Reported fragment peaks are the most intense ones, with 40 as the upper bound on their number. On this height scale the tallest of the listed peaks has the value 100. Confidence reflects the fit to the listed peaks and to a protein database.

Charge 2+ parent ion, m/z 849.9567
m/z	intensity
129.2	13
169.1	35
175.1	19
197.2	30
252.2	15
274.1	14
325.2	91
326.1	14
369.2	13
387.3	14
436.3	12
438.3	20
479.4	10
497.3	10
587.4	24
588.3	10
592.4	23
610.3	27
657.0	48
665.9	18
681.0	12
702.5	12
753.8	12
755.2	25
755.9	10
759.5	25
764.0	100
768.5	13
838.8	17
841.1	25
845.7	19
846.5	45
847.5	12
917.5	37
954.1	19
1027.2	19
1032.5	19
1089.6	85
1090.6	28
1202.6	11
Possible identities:
  ATPVQLGDASGDTVIVR, confident
Monoisotopic mass: 1697.8948 Da
Matched intensity: 64%
Backbone bonds with an ion: 13 of 16
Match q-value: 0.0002
Order not shown by the fragments: A1-T2, P3-V4, T13-V14
Labelled peaks:
175.1 → y1
252.2 → b3-H2O
274.1 → y2
369.2 → b4
387.3 → y3
479.4 → b5-H2O
497.3 → b5
587.4 → y5
588.3 → y5 M+1
592.4 → b6-H2O
610.3 → b6
657.0 → y13-H2O 2+
665.9 → y13 2+
702.5 → y6
759.5 → y7
764.0 → y15 2+
841.1 → prec-H2O 2+
846.5 → y8
847.5 → y8 M+1
917.5 → y9
1032.5 → y10
1089.6 → y11
1090.6 → y11 M+1
1202.6 → y12

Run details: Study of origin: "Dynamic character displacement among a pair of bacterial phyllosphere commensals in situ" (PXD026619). The study covers Rhizobium sp. Leaf68 and Sphingomonas sp. Leaf257. Two leaf commensal bacteria, Sphingomonas Leaf257 and Rhizobium Leaf68, were recovered from Arabidopsis phyllosphere after mono- or co-colonization and their proteomes compared. Growth on agar served as a reference to in planta conditions. The aim was to test whether co-occurrence shifts proteome allocation. Protease used: trypsin. Mass spectrometer Orbitrap Fusion, fragmentation HCD. MS2 resolution: low (0.5 m/z tolerance).